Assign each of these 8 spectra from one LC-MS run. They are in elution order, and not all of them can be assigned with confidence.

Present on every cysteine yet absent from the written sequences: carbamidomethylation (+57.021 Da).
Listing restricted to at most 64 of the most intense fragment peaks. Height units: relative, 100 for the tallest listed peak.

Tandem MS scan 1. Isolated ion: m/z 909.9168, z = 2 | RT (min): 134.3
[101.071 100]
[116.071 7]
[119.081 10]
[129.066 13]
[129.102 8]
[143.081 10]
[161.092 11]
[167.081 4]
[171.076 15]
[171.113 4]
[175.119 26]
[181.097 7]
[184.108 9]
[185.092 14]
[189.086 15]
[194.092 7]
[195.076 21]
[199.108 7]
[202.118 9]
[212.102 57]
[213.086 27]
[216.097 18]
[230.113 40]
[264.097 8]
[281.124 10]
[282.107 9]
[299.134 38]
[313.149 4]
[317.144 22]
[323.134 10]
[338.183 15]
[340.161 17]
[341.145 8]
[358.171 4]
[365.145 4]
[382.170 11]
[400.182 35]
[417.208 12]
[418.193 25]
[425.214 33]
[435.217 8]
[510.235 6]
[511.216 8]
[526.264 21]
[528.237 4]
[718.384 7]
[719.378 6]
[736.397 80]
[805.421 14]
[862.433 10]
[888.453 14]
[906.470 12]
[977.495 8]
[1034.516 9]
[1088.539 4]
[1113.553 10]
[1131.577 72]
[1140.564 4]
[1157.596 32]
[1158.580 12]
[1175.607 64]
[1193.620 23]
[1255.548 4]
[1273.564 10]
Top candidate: TSQTQPTATS(+79.97)PLTSYR (0.98)
Neutral mass: 1817.819 Da
Residues whose order the peaks leave open: T1-S2, P6-S10, P11-L12
Annotation: 101.071 [immonium Q] | 161.092 [a2] | 171.076 [b2-H2O] | 171.113 [internal PT-CO] | 175.119 [y1] | 181.097 [internal PT-H2O] | 189.086 [b2] | 199.108 [internal PT] | 202.118 [internal QT-CO] | 212.102 [internal QT-H2O] | 216.097 [internal SQ] | 230.113 [internal QT] | 299.134 [b3-H2O] | 317.144 [b3] | 338.183 [y2] | 340.161 [internal QTQ-H2O] | 358.171 [internal QTQ] | 400.182 [b4-H2O] | 418.193 [b4] | 425.214 [y3] | 526.264 [y4] | 528.237 [b5-H2O] | 718.384 [y6-H2O] | 719.378 [y6-NH3] | 736.397 [y6] | 805.421 [y7-H3PO4] | 906.470 [y8-H3PO4] | 977.495 [y9-H3PO4] | 1175.607 [y11-H3PO4] | 1273.564 [y11]

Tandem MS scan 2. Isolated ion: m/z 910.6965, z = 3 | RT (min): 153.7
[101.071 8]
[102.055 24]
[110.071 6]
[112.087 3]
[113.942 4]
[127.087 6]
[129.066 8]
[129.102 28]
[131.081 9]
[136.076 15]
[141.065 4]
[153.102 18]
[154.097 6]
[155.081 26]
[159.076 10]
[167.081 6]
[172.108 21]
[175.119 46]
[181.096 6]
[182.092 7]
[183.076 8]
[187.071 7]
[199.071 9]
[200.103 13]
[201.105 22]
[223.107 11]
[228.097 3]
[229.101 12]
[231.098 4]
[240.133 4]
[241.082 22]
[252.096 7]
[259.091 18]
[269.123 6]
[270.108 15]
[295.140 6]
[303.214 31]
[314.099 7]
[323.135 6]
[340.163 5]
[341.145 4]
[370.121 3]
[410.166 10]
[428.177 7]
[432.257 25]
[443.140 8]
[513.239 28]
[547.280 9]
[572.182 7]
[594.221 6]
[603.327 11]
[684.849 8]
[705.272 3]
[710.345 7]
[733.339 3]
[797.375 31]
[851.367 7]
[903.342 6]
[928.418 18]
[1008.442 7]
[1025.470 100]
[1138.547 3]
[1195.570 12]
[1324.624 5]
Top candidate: QASASYDS(+79.97)EEEEEGLPMSYDEKR (0.65) or QASASY(+79.97)DSEEEEEGLPMSYDEKR (0.30)
Too few site-determining ions to place the modification firmly.
Neutral mass: 2729.068 Da
Annotation, taking the likeliest candidate: 101.071 [a1] | 102.055 [immonium E] | 112.087 [immonium R-NH3] | 131.081 [internal AS-CO] | 136.076 [immonium Y] | 141.065 [internal AS-H2O] | 159.076 [internal AS] | 172.108 [a2] | 175.119 [y1] | 182.092 [b2-H2O] | 183.076 [b2-NH3] | 187.071 [internal EG] | 200.103 [b2] | 201.105 [internal PM-CO] | 229.101 [internal PM] | 231.098 [internal EE-CO] | 241.082 [internal EE-H2O] | 259.091 [internal EE] | 269.123 [b3-H2O] | 270.108 [b3-NH3] | 303.214 [y2] | 340.163 [b4-H2O] | 341.145 [b4-NH3] | 428.177 [b5-NH3] | 432.257 [y3] | 513.239 [y8++] | 547.280 [y4] | 594.221 [internal PMSYD] | 710.345 [y5] | 797.375 [y6] | 928.418 [y7] | 1008.442 [y8-NH3] | 1025.470 [y8] | 1138.547 [y9] | 1195.570 [y10] | 1324.624 [y11]

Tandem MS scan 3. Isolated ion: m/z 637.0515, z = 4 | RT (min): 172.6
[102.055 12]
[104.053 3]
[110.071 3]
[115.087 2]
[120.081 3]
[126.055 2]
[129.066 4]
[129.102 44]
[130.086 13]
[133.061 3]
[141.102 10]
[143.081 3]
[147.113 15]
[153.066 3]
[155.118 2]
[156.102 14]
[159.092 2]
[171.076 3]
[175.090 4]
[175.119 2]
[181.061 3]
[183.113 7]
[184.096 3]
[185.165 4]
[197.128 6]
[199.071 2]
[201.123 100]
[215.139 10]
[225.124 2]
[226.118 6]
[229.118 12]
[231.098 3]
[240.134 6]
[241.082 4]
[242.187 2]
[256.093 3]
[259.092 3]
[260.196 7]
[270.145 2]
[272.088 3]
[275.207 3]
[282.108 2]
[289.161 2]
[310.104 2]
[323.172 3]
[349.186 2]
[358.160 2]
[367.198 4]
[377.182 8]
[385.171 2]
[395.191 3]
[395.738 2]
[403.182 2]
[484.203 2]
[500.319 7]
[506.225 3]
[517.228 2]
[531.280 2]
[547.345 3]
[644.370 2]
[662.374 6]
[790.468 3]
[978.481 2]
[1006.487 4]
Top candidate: DIEIS(+79.97)TEEEKDTGDLKDSSLLK (0.45) or DIEISTEEEKDT(+79.97)GDLKDSSLLK (0.20) or DIEIST(+79.97)EEEKDTGDLKDSSLLK (0.20)
Too few site-determining ions to place the modification firmly.
Neutral mass: 2544.177 Da
Annotation, taking the likeliest candidate: 102.055 [immonium E] | 129.102 [y1-H2O] | 130.086 [y1-NH3] | 147.113 [y1] | 201.123 [a2] | 229.118 [b2] | 231.098 [internal TE] | 241.082 [internal EE-H2O] | 242.187 [y2-H2O] | 259.092 [internal EE] | 260.196 [y2] | 323.172 [y6-NH3++] | 358.160 [b3] | 395.738 [y7++] | 403.182 [internal DSSL] | 547.345 [y5] | 662.374 [y6] | 790.468 [y7]

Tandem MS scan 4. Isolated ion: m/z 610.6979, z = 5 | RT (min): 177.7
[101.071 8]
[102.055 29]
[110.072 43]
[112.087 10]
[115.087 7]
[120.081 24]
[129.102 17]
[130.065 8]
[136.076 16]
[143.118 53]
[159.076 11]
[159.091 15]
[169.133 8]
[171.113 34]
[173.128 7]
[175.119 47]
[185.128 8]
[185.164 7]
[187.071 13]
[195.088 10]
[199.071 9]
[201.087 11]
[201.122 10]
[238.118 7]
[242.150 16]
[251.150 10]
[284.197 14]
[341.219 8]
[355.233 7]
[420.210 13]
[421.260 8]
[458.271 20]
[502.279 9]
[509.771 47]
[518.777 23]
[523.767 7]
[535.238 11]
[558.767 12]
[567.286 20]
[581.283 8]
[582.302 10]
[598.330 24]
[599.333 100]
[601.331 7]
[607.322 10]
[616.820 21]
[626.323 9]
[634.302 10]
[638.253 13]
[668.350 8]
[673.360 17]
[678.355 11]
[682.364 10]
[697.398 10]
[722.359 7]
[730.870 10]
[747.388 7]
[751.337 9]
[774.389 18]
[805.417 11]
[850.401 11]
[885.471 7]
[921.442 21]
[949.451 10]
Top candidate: LGIAVIHGEAQDAESDLVDGRHS(+79.97)PPMVR (0.99)
Neutral mass: 3048.453 Da
Residues whose order the peaks leave open: L1-G2, V5-S23, P25-V27
Annotation: 101.071 [immonium Q] | 102.055 [immonium E] | 110.072 [immonium H] | 112.087 [immonium R-NH3] | 143.118 [a2] | 159.076 [internal GE-CO] | 171.113 [b2] | 175.119 [y1] | 185.128 [internal IA] | 187.071 [internal GE] | 195.088 [internal HG] | 201.087 [internal EA] | 242.150 [internal GIA] | 251.150 [internal IH] | 284.197 [b3] | 341.219 [internal GIAV] | 355.233 [b4] | 502.279 [y4] | 509.771 [y9-H3PO4++] | 567.286 [y10-H3PO4++] | 582.302 [y5-NH3] | 599.333 [y5] | 616.820 [y11-H3PO4++] | 668.350 [y6-H3PO4] | 673.360 [y12-H3PO4++] | 730.870 [y13-H3PO4++] | 774.389 [y14-H3PO4++] | 805.417 [y7-H3PO4]

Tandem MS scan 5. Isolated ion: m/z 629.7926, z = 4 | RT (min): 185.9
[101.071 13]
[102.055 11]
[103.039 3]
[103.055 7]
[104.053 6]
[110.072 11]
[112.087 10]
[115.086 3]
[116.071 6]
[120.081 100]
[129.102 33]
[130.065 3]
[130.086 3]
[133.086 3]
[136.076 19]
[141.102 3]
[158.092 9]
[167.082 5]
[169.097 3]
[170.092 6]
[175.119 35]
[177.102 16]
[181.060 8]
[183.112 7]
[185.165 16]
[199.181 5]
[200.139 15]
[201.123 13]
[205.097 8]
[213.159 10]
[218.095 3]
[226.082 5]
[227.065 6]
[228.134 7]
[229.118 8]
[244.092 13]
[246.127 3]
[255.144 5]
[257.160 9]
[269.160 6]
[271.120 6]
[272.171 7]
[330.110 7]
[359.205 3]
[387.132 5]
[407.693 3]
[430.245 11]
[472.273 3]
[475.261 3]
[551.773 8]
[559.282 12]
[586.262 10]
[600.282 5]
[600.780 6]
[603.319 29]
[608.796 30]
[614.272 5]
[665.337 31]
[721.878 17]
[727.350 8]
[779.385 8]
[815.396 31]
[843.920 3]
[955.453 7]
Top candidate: AKS(+79.97)MEGFQDLLNMRPDQSNVR (0.99)
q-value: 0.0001
Neutral mass: 2515.141 Da
Residues whose order the peaks leave open: A1-K2, S3-Q8, M13-R14, P15-D16, S18-V20
Annotation: 101.071 [immonium Q] | 102.055 [immonium E] | 104.053 [immonium M] | 112.087 [immonium R-NH3] | 120.081 [immonium F] | 158.092 [y1-NH3] | 175.119 [y1] | 177.102 [internal GF-CO] | 183.112 [b2-NH3] | 200.139 [b2] | 201.123 [internal DL-CO] | 205.097 [internal GF] | 228.134 [internal LN] | 229.118 [internal DL] | 244.092 [internal QD] | 257.160 [y2-NH3] | 269.160 [b3-H3PO4] | 475.261 [y4] | 551.773 [y9++] | 586.262 [b6-H3PO4] | 603.319 [y5] | 608.796 [y10++] | 665.337 [y11++] | 721.878 [y12++] | 779.385 [y13++] | 815.396 [y7]

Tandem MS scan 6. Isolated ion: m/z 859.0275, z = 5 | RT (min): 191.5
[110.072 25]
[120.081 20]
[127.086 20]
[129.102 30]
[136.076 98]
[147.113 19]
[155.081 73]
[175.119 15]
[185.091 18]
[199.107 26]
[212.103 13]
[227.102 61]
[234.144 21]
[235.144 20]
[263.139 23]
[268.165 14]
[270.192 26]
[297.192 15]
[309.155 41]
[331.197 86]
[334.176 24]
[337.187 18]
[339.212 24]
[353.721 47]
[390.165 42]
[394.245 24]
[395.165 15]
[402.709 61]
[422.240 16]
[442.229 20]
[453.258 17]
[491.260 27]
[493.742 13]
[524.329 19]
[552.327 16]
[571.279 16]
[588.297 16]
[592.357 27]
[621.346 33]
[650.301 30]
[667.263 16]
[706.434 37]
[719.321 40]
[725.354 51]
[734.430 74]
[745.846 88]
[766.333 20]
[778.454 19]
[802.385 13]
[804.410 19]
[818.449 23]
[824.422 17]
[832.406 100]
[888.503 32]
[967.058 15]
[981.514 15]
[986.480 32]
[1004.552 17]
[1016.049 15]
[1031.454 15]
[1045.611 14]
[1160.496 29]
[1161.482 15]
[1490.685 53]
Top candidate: RLS(+79.97)NVS(+79.97)LPGPGLSVPRPLQPEYVALPSEESHVHQEPSK (0.90)
Neutral mass: 4290.101 Da
Residues whose order the peaks leave open: R1-L2, S3-V5, S6-A24, P26-H31, Q34-E35
Annotation: 110.072 [immonium H] | 127.086 [b2-NH3++] | 129.102 [y1-H2O] | 136.076 [immonium Y] | 147.113 [y1] | 155.081 [internal PG] | 185.091 [internal PS] | 199.107 [internal PE-CO] | 212.103 [internal GPG] | 227.102 [internal PE] | 234.144 [y2] | 235.144 [internal YV-CO] | 263.139 [internal YV] | 268.165 [internal LPG] | 270.192 [b2] | 309.155 [internal PGPG] | 331.197 [y3] | 334.176 [internal YVA] | 339.212 [b3-H3PO4] | 390.165 [internal PEY] | 395.165 [internal HQE] | 422.240 [internal PGPGL] | 442.229 [y4-H2O] | 453.258 [b4-H3PO4] | 493.742 [b9-H3PO4++] | 552.327 [b5-H3PO4] | 588.297 [y5] | 592.357 [internal PRPLQ] | 650.301 [b5] | 667.263 [internal PSEESH] | 719.321 [b6-H3PO4] | 725.354 [y6] | 745.846 [y13++] | 802.385 [y14++] | 824.422 [y7] | 832.406 [b7-H3PO4] | 986.480 [b9-H3PO4] | 1016.049 [b19-H3PO4++] | 1490.685 [y13]

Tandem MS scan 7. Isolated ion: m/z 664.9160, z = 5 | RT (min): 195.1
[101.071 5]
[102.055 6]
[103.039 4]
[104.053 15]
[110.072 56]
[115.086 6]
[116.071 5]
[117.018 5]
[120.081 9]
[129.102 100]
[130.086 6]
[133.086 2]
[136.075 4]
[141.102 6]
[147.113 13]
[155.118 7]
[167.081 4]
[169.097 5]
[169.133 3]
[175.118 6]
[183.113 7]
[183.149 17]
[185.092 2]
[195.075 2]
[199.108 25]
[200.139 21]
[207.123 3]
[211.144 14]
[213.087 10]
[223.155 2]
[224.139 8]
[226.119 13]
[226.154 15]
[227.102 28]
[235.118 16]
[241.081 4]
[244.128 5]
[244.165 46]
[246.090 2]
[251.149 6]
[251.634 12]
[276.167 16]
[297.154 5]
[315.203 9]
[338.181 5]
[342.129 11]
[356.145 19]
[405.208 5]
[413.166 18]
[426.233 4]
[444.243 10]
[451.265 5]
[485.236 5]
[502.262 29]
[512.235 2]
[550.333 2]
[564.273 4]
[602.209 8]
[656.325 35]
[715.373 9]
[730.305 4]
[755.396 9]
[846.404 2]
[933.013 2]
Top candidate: PEEMDKPLIS(+79.97)LHLVDS(+79.97)DSSLAKVPDEAPK (0.20) or PEEMDKPLIS(+79.97)LHLVDSDS(+79.97)SLAKVPDEAPK (0.15) or PEEMDKPLIS(+79.97)LHLVDSDSS(+79.97)LAKVPDEAPK (0.15) or PEEMDKPLISLHLVDS(+79.97)DSS(+79.97)LAKVPDEAPK (0.10) or anything else (0.40)
Too few site-determining ions to place the modification firmly.
Neutral mass: 3319.544 Da
Annotation, taking the likeliest candidate: 102.055 [immonium E] | 104.053 [immonium M] | 110.072 [immonium H] | 129.102 [y1-H2O] | 130.086 [y1-NH3] | 147.113 [y1] | 199.108 [a2] | 226.154 [y2-H2O] | 227.102 [b2] | 244.165 [y2] | 315.203 [y3] | 342.129 [internal PDE] | 356.145 [b3] | 413.166 [internal PDEA] | 426.233 [y4-H2O] | 444.243 [y4] | 602.209 [b5] | 656.325 [y6] | 730.305 [b6] | 755.396 [y7]

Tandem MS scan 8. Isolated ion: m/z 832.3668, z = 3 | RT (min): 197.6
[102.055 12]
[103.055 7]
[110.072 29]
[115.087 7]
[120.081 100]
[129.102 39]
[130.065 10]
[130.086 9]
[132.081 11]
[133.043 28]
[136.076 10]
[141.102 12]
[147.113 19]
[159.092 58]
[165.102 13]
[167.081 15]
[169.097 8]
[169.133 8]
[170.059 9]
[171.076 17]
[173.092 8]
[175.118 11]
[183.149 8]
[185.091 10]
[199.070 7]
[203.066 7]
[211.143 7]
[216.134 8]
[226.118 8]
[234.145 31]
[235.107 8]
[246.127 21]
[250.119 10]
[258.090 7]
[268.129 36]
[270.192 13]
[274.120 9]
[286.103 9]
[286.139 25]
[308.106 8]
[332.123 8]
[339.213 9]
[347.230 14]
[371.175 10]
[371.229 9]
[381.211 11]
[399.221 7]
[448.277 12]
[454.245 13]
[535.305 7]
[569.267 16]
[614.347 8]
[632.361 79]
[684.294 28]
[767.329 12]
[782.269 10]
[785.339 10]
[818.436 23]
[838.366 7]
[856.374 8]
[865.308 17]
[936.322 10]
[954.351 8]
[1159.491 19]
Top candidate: RIS(+79.97)DDDTATSDFCLWPSTLSK (0.99)
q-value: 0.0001
Neutral mass: 2494.079 Da
Residues whose order the peaks leave open: R1-I2, S3-D6, T7-A8, T9-L14
Annotation: 120.081 [immonium F] | 129.102 [y1-H2O] | 130.086 [y1-NH3] | 133.043 [immonium C(cam)] | 147.113 [y1] | 159.092 [immonium W] | 167.081 [internal PS-H2O] | 173.092 [internal TA] | 185.091 [internal PS] | 203.066 [internal SD] | 216.134 [y2-H2O] | 234.145 [y2] | 246.127 [internal CL-CO] | 268.129 [internal PST-H2O] | 270.192 [b2] | 274.120 [internal CL] | 286.139 [internal PST] | 308.106 [internal FC] | 339.213 [b3-H3PO4] | 347.230 [y3] | 399.221 [internal PSTL] | 448.277 [y4] | 454.245 [b4-H3PO4] | 535.305 [y5] | 569.267 [b5-H3PO4] | 614.347 [y6-H2O] | 632.361 [y6] | 684.294 [b6-H3PO4] | 782.269 [b6] | 785.339 [b7-H3PO4] | 818.436 [y7] | 856.374 [b8-H3PO4] | 865.308 [b7-H2O] | 954.351 [b8] | 1159.491 [b11-H3PO4]

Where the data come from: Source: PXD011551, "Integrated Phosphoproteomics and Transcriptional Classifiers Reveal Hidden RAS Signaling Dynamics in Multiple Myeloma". The sample was sourced from Homo sapiens. Recorded for this sample: health: multiple myeloma; strain: MM.1S; extract: phosphopeptide enrichment (Fe3+-IMAC). Protein cleavage by trypsin. Spectra from Q Exactive Plus, fragmentation method HCD.